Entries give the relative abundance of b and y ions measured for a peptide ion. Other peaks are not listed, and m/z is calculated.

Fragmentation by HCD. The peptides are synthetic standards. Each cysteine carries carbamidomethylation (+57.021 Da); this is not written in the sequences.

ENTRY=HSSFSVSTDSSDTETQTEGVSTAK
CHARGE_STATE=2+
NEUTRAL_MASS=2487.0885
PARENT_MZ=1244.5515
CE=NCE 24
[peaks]
225.098,65 b2;
406.230,67 y4;
546.231,27 b5;
562.320,82 y6;
645.299,79 b6;
691.362,24 y7;
732.331,29 b7;
792.410,27 y8;
948.406,99 b9;
992.406,20 b19++;
1021.516,24 y10;
1122.470,18 b11;
1132.506,25 y22++;
1176.022,30 y23++;
1237.497,83 b12;
1251.606,79 y12;
1453.665,26 y14;
1467.587,37 b14;
1540.697,100 y15;
1655.724,27 y16;
1696.693,28 b16;
1843.804,79 y18;
1926.784,24 b18

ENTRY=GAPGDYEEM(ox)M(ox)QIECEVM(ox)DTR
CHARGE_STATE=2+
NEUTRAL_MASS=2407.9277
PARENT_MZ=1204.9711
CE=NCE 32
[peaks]
175.119,15 y1;
276.167,100 y2;
283.140,2 b4;
391.194,17 y3;
398.167,2 b5;
538.229,26 y4;
561.230,5 b6;
637.297,13 y5;
690.273,5 b7;
766.340,7 y6;
819.316,3 b8;
926.371,26 y7;
966.351,4 b9;
1055.413,45 y8;
1113.386,6 b10;
1140.942,10 y18++;
1168.497,19 y9;
1296.556,12 y10;
1443.591,4 y11

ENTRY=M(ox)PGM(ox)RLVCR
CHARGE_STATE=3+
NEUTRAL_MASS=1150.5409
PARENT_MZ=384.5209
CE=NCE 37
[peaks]
168.078,3 y2++;
175.119,57 y1;
217.613,3 y3++;
335.150,100 y2;
352.205,39 y5++;
425.723,19 y6++;
434.218,90 y3;
454.234,8 y7++;
489.222,5 b8++;
502.760,3 y8++;
547.302,50 y4

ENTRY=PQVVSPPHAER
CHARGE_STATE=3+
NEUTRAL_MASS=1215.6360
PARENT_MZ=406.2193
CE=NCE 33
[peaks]
175.119,33 y1;
226.119,52 b2;
256.632,20 y4++;
304.162,4 y2;
305.159,24 y5++;
325.187,16 b3;
353.685,100 y6++;
375.199,29 y3;
397.201,30 y7++;
424.255,5 b4;
511.287,13 b5;
512.258,37 y4;
609.310,75 y5;
706.363,53 y6;
793.395,55 y7;
892.464,29 y8

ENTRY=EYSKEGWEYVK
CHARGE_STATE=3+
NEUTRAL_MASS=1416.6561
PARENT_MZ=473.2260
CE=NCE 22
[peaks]
147.113,18 y1;
205.126,2 y3++;
246.181,9 y2;
269.647,3 y4++;
293.113,3 b2;
362.687,11 y5++;
391.198,4 y6++;
409.245,40 y3;
440.695,1 b7++;
455.719,2 y7++;
519.766,26 y8++;
538.287,54 y4;
563.282,100 y9++;
586.748,1 b9++;
644.814,6 y10++;
724.366,8 y5;
781.388,5 y6;
880.384,1 b7;
910.430,4 y7;
1009.426,1 b8

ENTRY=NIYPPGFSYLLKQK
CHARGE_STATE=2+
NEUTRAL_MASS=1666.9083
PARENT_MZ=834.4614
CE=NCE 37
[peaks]
147.113,11 y1;
228.134,100 b2;
275.171,20 y2;
391.198,33 b3;
403.266,22 y3;
513.803,2 y8++;
516.350,18 y4;
590.840,39 y10++;
629.434,11 y5;
639.366,75 y11++;
761.409,2 b13++;
792.498,12 y6;
879.530,14 y7;
1026.598,8 y8;
1083.620,23 y9;
1180.672,58 y10;
1277.725,72 y11;
1440.789,6 y12

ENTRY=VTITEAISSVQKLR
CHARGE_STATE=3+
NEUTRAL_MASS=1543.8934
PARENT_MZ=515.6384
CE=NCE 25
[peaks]
175.119,1 y1;
201.123,23 b2;
272.682,1 y4++;
288.203,1 y2;
314.207,1 b3;
322.216,1 y5++;
365.732,1 y6++;
409.248,2 y7++;
415.255,1 b4;
416.298,1 y3;
465.790,4 y8++;
501.309,11 y9++;
544.298,1 b5;
544.357,2 y4;
565.830,19 y10++;
615.335,1 b6;
616.354,68 y11++;
629.356,1 b12++;
643.425,1 y5;
672.896,100 y12++;
723.420,47 y13++;
728.419,4 b7;
730.457,2 y6;
817.489,8 y7;
930.573,2 y8;
1001.610,1 y9;
1130.653,1 y10;
1231.700,1 y11

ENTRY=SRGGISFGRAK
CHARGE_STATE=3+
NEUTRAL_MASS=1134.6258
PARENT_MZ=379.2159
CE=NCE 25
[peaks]
147.113,3 y1;
179.595,2 b4++;
216.140,2 y4++;
218.150,1 y2;
236.137,1 b5++;
244.140,3 b2;
279.653,16 b6++;
289.674,34 y5++;
301.162,1 b3;
333.190,58 y6++;
353.188,1 b7++;
358.183,47 b4;
374.251,3 y3;
389.732,1 y7++;
431.272,100 y4;
446.754,3 y9++;
459.749,8 b9++;
471.267,76 b5;
495.267,7 b10++;
524.804,1 y10++;
558.299,53 b6;
578.341,66 y5;
665.373,42 y6;
705.368,1 b7

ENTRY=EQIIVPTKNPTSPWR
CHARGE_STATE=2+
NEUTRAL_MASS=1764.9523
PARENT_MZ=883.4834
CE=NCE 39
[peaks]
175.119,10 y1;
258.108,100 b2;
371.193,47 b3;
458.251,10 y3;
484.277,5 b4;
545.283,5 y4;
592.315,2 y10++;
646.331,2 y5;
743.383,24 y6;
857.426,11 y7;
985.521,6 y8;
1086.569,6 y9;
1183.622,83 y10;
1282.690,18 y11;
1395.774,10 y12;
1508.858,4 y13

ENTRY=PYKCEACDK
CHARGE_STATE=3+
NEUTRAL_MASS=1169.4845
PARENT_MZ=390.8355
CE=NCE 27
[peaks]
147.113,42 y1;
261.123,17 b2;
262.140,10 y2;
422.170,13 y3;
455.691,33 y7++;
493.208,40 y4;
537.223,100 y8++;
622.250,15 y5;
782.281,75 y6

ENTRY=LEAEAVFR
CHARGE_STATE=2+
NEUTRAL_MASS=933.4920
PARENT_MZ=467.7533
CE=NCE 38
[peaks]
175.119,39 y1;
243.134,36 b2;
314.171,3 b3;
322.187,14 y2;
421.256,11 y3;
492.293,45 y4;
621.336,19 y5;
692.373,100 y6;
821.415,30 y7

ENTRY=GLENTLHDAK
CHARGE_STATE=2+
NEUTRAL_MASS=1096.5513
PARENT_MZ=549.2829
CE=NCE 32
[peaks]
147.113,25 y1;
171.113,100 b2;
218.150,82 y2;
300.155,14 b3;
333.177,41 y3;
342.687,3 y6++;
399.709,11 y7++;
414.198,4 b4;
464.230,43 y8++;
470.236,69 y4;
515.246,8 b5;
520.772,17 y9++;
583.320,43 y5;
628.330,3 b6;
684.367,44 y6;
765.389,10 b7;
798.410,89 y7;
880.416,35 b8;
927.453,94 y8;
951.453,10 b9

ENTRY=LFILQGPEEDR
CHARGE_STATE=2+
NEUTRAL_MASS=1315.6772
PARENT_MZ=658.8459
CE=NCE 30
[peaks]
175.119,9 y1;
261.160,100 b2;
290.146,5 y2;
374.244,52 b3;
415.686,5 y7++;
419.188,4 y3;
472.228,5 y8++;
487.328,7 b4;
528.770,4 y9++;
602.304,2 y10++;
615.386,3 b5;
645.284,21 y5;
702.305,97 y6;
830.364,59 y7;
943.448,58 y8;
1056.532,30 y9;
1203.600,3 y10